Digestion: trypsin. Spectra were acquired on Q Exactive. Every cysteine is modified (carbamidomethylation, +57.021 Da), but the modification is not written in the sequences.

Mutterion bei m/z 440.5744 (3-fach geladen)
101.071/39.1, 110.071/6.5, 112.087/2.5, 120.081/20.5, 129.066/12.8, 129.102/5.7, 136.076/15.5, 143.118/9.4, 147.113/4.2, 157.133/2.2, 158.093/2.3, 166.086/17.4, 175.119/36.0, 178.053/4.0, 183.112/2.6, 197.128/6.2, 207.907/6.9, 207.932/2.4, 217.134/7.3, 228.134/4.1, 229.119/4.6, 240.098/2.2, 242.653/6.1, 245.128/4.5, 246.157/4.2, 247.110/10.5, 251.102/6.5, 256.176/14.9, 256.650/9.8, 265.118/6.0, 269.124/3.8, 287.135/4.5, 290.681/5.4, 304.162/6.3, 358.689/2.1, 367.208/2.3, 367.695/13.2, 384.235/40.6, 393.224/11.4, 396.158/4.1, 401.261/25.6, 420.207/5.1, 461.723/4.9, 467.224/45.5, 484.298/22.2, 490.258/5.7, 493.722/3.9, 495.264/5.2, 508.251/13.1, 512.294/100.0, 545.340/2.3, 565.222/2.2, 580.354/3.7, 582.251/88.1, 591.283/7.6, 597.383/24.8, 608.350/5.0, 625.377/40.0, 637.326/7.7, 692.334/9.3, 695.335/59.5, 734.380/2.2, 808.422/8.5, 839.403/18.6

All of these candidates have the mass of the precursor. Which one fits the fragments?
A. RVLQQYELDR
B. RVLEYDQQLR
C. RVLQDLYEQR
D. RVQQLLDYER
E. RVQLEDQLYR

D.

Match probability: 0.99
Fragment assignments: y1 +R (175.119), y2 +E (304.162), y3 +Y (467.224), y4 +D (582.251), y5 +L (695.335), y6 +L (808.422), b2 +RV (256.176), b3 +Q (384.235), b4 +Q (512.294), b4^2+ (256.650), b5 +L (625.377), y1-NH3 (158.093), y2-NH3 (287.135), y4-NH3 (565.222), b2-NH3^2+ (120.081), b3-NH3 (367.208), b4-NH3 (495.264), b5-NH3 (608.350), a4 (484.298), a5 (597.383), int VQ (228.134), int LD (229.119), imm. Q (101.071), imm. R-NH3 (112.087), imm. Y (136.076)